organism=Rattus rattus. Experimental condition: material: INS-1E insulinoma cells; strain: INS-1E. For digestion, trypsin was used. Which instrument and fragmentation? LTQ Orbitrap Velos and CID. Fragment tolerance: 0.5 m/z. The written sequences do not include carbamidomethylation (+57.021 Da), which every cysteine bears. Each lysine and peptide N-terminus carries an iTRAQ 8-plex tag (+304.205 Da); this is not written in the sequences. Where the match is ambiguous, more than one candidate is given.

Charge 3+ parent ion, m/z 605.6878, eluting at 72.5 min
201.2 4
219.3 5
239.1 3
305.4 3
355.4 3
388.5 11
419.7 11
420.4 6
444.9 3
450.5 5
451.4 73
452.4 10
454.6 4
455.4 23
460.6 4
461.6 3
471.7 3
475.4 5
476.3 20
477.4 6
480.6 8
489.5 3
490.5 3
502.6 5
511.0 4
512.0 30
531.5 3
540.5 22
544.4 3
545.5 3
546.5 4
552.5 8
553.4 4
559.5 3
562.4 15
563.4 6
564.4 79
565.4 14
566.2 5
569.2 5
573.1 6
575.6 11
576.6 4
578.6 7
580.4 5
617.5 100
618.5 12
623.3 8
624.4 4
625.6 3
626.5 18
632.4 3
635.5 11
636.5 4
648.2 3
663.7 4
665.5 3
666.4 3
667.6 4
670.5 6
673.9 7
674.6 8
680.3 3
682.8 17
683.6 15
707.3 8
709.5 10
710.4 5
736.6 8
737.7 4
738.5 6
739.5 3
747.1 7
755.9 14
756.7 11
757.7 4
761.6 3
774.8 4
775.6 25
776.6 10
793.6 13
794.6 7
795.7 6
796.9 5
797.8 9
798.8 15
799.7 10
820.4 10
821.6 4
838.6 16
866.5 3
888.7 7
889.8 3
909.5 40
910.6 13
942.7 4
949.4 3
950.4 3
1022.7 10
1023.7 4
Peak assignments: y1 +K at 451.4, y2 +L at 564.4, y3 +A at 635.5, y4 +T at 736.6, y5 +G at 793.6, y7^2 +AL at 489.5, b3 +DAA at 562.4, b4 +F at 709.5, b5 +E at 838.6, b6 +A at 909.5, b6^2 at 455.4, b7 +L at 1022.7, b7^2 at 512.0, b8^2 +G at 540.5, b10^2 +TA at 626.5, b11^2 +L at 682.8, y2-H2O at 546.5, y5-H2O at 775.6, b3-H2O at 544.4, b5-H2O at 820.4, b10-H2O^2 or y3-H2O at 617.5, y1+i at 452.4, b3+i at 563.4, y2+i at 565.4, y3+i at 636.5, b4+i at 710.4, y4+i at 737.7, y5-H2O+i at 776.6, y5+i at 794.6, b5-H2O+i at 821.6, b6+i at 910.6, b7+i at 1023.7
Top hit: DAAFEALGTALK
Confidence: confident
PTMs: only the fixed ones | Chemical formula: C68[13C]14H135N19[15N]2O24 | Calculated mass: 1814.0399 Da | Precursor error: +0.9 ppm | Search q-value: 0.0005 | Observed mass: 1814.042 Da | Order taken from the database: D1-A3